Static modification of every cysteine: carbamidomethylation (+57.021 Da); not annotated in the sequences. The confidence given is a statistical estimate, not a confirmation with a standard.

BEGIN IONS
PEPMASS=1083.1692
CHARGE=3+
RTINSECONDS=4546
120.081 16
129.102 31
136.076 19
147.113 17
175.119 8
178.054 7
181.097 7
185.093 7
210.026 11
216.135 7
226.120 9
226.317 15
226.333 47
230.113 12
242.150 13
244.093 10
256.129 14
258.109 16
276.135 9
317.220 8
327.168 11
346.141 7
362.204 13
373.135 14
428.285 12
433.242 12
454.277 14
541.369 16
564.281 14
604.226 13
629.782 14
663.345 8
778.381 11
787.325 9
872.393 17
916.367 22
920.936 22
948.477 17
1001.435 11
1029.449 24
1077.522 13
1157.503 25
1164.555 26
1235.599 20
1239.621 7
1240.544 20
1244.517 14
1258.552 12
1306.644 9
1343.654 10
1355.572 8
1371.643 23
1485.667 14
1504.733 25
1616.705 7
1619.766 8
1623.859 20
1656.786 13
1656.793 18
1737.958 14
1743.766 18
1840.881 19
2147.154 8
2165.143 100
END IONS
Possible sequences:
- DRPSESDELQTIQEDPTAASEGLDVMASQK, 99%
Modifications: none
Chemical formula: C132H215N37O56S
Calculated mass: 3246.4834 Da
Explained intensity: 44%
Bonds covered: 19 of 29
Taxon: Rattus norvegicus
Measured neutral mass: 3246.486 Da
Ion assignments: 147.113 = y_1, 362.204 = y_3, 433.242 = y_4, 564.281 = y_5, 663.345 = y_6, 778.381 = y_7, 948.477 = y_9, 1077.522 = y_10, 1164.555 = y_11, 1235.599 = y_12, 1306.644 = y_13, 1504.733 = y_15, 1619.766 = y_16, 787.325 = b_7, 916.367 = b_8, 1029.449 = b_9, 1157.503 = b_10, 1258.552 = b_11, 629.782 = b_11++, 1371.643 = b_12, 1743.766 = b_15, 872.393 = b_15++, 129.102 = y_1-H2O, 1240.544 = b_11-H2O, 1343.654 = a_12, 230.113 = internal-AAS, 346.141 = internal-DVM, 373.135 = internal-QED
Apparently also in the isolation window: QEFDTMEDQAGDYTMLQDQEGDMDHGLK/3 at m/z 1083.11, with 258.109 = b_2, 317.220 = y_3, 454.277 = y_4, 1001.435 = y_9, 1244.517 = y_11, 1485.667 = y_13, 1616.705 = y_14

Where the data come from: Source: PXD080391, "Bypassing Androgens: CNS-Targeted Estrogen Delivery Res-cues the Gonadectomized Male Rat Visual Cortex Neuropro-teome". Taxon: Rattus norvegicus. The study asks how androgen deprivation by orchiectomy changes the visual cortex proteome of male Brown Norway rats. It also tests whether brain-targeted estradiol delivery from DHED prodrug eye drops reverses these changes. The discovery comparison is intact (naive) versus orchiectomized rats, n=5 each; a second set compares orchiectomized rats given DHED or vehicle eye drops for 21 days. Conditions of this sample: strain: Brown Norway; material: visual cortex. Digestion: trypsin. MS/MS acquired on Orbitrap Exploris 480.